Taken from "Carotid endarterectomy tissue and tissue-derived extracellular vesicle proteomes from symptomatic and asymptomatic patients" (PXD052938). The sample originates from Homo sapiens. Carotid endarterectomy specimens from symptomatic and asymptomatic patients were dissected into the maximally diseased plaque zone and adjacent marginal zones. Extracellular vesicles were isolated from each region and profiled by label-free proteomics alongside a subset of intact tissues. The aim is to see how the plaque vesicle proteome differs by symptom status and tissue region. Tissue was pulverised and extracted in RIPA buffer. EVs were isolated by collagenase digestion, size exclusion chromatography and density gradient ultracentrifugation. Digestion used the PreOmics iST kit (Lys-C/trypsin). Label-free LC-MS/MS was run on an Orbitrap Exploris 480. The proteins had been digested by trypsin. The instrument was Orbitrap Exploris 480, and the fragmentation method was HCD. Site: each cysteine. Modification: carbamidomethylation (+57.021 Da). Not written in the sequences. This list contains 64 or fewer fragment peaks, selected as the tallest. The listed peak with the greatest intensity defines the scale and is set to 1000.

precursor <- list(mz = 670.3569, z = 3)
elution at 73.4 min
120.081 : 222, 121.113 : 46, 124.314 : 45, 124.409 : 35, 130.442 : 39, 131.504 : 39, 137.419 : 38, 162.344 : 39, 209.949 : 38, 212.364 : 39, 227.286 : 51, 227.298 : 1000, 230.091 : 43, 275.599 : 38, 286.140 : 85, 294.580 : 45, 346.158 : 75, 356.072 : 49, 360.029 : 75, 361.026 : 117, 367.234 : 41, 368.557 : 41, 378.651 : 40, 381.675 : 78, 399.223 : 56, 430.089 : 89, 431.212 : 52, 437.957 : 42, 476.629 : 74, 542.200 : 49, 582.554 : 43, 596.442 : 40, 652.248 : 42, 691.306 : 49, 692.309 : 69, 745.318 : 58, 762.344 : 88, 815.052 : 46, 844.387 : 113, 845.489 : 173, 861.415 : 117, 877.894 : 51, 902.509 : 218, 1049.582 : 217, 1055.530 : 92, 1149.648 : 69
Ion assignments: 845.49 y7, 902.51 y8 +G, 1049.58 y9 +F, 691.31 b6, 762.34 b7 +A, 861.42 b8 +V, 745.32 b7-NH3, 844.39 b8-NH3, 120.08 Imm-F
Top candidate: M[Oxidation]TNTNLAVVFGPNLLW[Trp->Kynurenin]AK - 30%; or another sequence or form - 70%
Observed mass: 2008.049 Da